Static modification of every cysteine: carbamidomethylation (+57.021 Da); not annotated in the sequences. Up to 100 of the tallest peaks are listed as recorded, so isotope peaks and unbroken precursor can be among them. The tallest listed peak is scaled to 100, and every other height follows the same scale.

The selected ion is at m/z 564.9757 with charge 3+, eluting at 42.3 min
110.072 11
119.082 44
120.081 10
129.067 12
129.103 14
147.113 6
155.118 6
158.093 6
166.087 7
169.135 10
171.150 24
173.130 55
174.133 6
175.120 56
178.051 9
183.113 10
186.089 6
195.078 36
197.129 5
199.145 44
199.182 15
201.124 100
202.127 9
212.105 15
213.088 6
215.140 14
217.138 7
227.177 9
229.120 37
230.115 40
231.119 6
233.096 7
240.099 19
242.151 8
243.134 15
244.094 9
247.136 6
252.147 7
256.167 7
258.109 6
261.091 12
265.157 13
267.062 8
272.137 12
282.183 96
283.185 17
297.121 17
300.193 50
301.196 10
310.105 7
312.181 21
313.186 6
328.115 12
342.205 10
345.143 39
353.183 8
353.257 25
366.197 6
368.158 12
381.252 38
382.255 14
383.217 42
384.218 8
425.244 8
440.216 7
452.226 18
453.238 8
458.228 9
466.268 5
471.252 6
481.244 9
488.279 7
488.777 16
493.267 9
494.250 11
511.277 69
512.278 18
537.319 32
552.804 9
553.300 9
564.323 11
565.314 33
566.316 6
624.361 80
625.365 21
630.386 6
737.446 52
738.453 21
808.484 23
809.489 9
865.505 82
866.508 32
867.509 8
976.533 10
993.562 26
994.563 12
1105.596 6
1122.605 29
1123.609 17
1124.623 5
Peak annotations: y1 +R at 175.12 | y2 +H at 312.18 | y3 +A at 383.22 | y4 +Q at 511.28 | y5 +L at 624.36 | y6 +L at 737.45 | y7 +A at 808.48 | y8 +G at 865.51 | y9 +Q at 993.56 | y10 +E at 1122.61 | b2 +TQ at 230.12 | b3 +D at 345.14 | b4 +L at 458.23 | y1-NH3 at 158.09 | y4-H2O at 493.27 | y4-NH3 at 494.25 | y9-NH3 at 976.53 | y9-NH3^2+ at 488.78 | y10-H2O^2+ at 552.80 | b2-H2O at 212.11 | b2-NH3 at 213.09 | b3-NH3 at 328.12 | b4-H2O at 440.22 | b5-H2O at 553.30 | internal GA at 129.07 | internal QG at 186.09 | internal LI-CO at 199.18 | internal DL-CO at 201.12 | internal IE-CO at 215.14 | internal LI at 227.18 | internal DL at 229.12 | internal EQ-H2O at 240.10 | internal LQ at 242.15 | internal IE at 243.13 | internal QD at 244.09 | internal EQ at 258.11 | internal DLI at 342.21 | imm. H at 110.07 | internal DL-CO iso1 at 202.13 | b2 iso1 at 231.12 | y2 iso1 at 313.19 | y3 iso1 at 384.22 | y4 iso1 at 512.28 | y5 iso1 at 625.37 | y6 iso1 at 738.45 | y7 iso1 at 809.49 | y8 iso1 at 866.51 | y8 iso2 at 867.51 | y9 iso1 at 994.56 | y10 iso1 at 1123.61
Sequence: TQDLIEQGALLQAHR
Confidence: 99%
Calculated monoisotopic mass: 1691.8955 Da
Mass error: +5.8 ppm
Bond coverage: 13 of 14
Species: Homo sapiens
Measured neutral mass: 1691.905 Da
Order not shown by the fragments: T1-Q2

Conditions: Sample: Homo sapiens. Fragmentation = HCD.